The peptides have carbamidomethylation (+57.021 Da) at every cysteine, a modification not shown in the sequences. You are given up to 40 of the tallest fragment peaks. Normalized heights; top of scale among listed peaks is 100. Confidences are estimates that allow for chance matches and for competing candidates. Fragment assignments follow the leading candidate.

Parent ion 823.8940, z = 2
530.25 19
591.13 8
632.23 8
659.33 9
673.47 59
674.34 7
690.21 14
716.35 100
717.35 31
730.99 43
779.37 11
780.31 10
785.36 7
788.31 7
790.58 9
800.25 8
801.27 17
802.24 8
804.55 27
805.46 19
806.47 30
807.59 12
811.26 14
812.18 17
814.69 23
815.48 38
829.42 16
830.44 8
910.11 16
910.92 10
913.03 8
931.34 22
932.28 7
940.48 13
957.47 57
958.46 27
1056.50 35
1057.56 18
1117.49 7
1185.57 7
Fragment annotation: 530.25 (y4) | 659.33 (y5) | 716.35 (y6) | 829.42 (y7) | 957.47 (y8) | 1056.50 (y9) | 1185.57 (y10) | 673.47 (y11++) | 730.99 (y12++) | 591.13 (b5) | 690.21 (b6) | 931.34 (b8) | 1117.49 (b10) | 940.48 (y8-NH3) | 800.25 (b7-H2O) | 801.27 (b7-NH3) | 814.69 (p-H2O++) | 717.35 (y6 M+1) | 802.24 (b7-NH3 M+1) | 830.44 (y7 M+1) | 932.28 (b8 M+1) | 958.46 (y8 M+1) | 1057.56 (y9 M+1)
Likeliest peptide: GEDCEVQIGENKLR (firm, 99%)
Modifications: only the fixed ones | Chemical formula: C66H111N21O26S | Monoisotopic mass: 1645.7730 Da | Source protein: Alpha-crystallin B chain (CGI_10012084, K1PS84) | Location: 88-101 | Species: Magallana gigas | Measured neutral mass: 1645.773 Da | Order not shown by the fragments: G1-E2, N11-R14

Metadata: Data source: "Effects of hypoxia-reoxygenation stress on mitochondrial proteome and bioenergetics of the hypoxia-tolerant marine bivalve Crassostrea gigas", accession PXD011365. The biological source of the sample is Magallana gigas. Recorded for this sample: material: gill mitochondria; extract: phosphoprotein-enriched mitochondrial proteins. The peptides come from proteins digested with trypsin. Fragment tolerance: 0.5 m/z.